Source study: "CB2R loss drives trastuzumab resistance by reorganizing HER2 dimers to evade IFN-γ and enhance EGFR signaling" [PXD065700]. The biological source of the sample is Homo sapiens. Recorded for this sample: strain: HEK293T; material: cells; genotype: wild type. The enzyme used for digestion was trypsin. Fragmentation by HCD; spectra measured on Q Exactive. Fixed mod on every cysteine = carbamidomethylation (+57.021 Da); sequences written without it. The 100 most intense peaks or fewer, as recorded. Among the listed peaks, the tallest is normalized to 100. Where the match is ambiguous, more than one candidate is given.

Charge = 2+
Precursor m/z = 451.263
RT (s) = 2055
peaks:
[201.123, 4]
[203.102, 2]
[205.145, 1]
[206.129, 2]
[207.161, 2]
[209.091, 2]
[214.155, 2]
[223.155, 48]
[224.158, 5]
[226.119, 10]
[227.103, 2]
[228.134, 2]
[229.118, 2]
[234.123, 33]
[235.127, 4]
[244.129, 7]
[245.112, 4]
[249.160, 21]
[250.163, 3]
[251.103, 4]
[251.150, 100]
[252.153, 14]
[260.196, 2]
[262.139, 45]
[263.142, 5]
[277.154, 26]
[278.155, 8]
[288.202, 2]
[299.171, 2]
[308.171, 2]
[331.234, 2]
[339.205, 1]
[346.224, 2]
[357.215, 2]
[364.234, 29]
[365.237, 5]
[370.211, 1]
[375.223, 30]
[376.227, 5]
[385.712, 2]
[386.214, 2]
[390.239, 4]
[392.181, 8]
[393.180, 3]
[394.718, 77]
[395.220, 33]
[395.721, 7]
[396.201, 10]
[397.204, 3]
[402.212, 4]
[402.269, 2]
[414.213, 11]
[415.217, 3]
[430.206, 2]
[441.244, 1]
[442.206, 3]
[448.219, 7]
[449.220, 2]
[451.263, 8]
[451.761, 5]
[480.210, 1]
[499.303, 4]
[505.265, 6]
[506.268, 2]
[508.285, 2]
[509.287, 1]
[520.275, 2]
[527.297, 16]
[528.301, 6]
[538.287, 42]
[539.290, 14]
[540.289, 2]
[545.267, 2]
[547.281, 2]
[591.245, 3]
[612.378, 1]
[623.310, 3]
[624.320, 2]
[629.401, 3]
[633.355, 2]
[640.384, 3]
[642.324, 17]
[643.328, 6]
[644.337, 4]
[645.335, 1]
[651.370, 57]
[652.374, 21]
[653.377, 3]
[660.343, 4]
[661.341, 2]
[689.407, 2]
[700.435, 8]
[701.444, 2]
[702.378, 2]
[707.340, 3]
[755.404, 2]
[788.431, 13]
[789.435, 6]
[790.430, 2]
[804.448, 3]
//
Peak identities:
m/z 201.123: int LD-CO
m/z 223.155: a2
m/z 224.158: a2 isotope
m/z 229.118: int LD
m/z 244.129: y2-H2O
m/z 245.112: y2-NH3
m/z 249.160: int IY-CO
m/z 250.163: int IY-CO isotope
m/z 251.150: b2
m/z 252.153: b2 isotope
m/z 262.139: y2
m/z 263.142: y2 isotope
m/z 277.154: int IY
m/z 278.155: int IY isotope
m/z 346.224: b3-H2O
m/z 357.215: y3-H2O
m/z 364.234: b3
m/z 365.237: b3 isotope
m/z 375.223: y3
m/z 376.227: y3 isotope
m/z 385.712: y6-H2O++
m/z 386.214: y6-H2O++ isotope
m/z 390.239: int IYL
m/z 392.181: int YLD
m/z 394.718: y6++
m/z 395.220: y6++ isotope
m/z 395.721: y6++ 2nd isotope
m/z 414.213: int HIY
m/z 415.217: int HIY isotope
m/z 451.263: prec++
m/z 451.761: prec++ isotope
m/z 499.303: a4
m/z 505.265: int IYLD
m/z 506.268: int IYLD isotope
m/z 520.275: y4-H2O
m/z 527.297: b4
m/z 528.301: b4 isotope
m/z 538.287: y4
m/z 539.290: y4 isotope
m/z 540.289: y4 2nd isotope
m/z 633.355: y5-H2O
m/z 640.384: b5
m/z 651.370: y5
m/z 652.374: y5 isotope
m/z 653.377: y5 2nd isotope
m/z 755.404: b6
m/z 788.431: y6
m/z 789.435: y6 isotope
ID: IHIYLDK 0.99
Formula: C43H68N10O11
Monoisotopic mass: 900.5069 Da
Intensity explained: 79%
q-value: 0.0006
Protein: RNA-binding protein EWS (EWSR1, Q01844)
Protein positions: 398-404
Organism: Homo sapiens
Measured neutral mass: 900.511 Da
Specificity: one end was not made by the enzyme
Residues the ladder does not order: none